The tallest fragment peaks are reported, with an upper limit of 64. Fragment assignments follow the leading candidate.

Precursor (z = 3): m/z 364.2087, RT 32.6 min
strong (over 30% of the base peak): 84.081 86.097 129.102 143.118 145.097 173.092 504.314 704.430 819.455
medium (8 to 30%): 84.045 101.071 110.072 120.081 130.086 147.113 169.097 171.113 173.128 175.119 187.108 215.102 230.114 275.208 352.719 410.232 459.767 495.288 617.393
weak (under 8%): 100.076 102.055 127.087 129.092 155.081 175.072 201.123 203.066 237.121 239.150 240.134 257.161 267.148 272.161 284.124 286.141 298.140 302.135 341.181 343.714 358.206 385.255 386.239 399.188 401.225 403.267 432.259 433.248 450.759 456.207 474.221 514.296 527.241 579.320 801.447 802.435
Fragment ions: 147.113 -> y1 +K | 275.208 -> y2 +K | 403.267 -> y3 +Q | 504.314 -> y4 +T | 617.393 -> y5 +I | 704.430 -> y6 +S | 352.719 -> y6 2+ | 819.455 -> y7 +D | 410.232 -> y7 2+ | 459.767 -> y8 2+ +V | 495.288 -> y9 2+ +A | 173.092 -> b2 +TA | 272.161 -> b3 +V | 474.221 -> b5 +DS | 129.102 -> y1-H2O | 130.086 -> y1-NH3 | 385.255 -> y3-H2O | 386.239 -> y3-NH3 | 343.714 -> y6-H2O 2+ | 801.447 -> y7-H2O | 802.435 -> y7-NH3 | 401.225 -> y7-H2O 2+ | 450.759 -> y8-H2O 2+ | 155.081 -> b2-H2O | 456.207 -> b5-H2O | 145.097 -> a2 | 358.206 -> prec-H2O 3+ | 143.118 -> AV-CO internal | 171.113 -> AV internal | 173.128 -> SI-CO internal | 175.072 -> DS-CO internal | 187.108 -> VD-CO internal | 201.123 -> SI internal | 203.066 -> DS internal | 215.102 -> VD internal | 230.114 -> TQ internal | 257.161 -> QK internal | 284.124 -> VDS-H2O internal | 286.141 -> AVD internal | 302.135 -> VDS internal | 84.045 -> immonium Q-NH3 | 84.081 -> immonium K-NH3 | 86.097 -> immonium L/I | 101.071 -> immonium Q
ID: TAVDSITQKK - confident, 99%
Modifications: none; Formula: C46H83N13O17

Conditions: The proteins were cleaved with trypsin. Instrument: Orbitrap Fusion (fragmentation by HCD).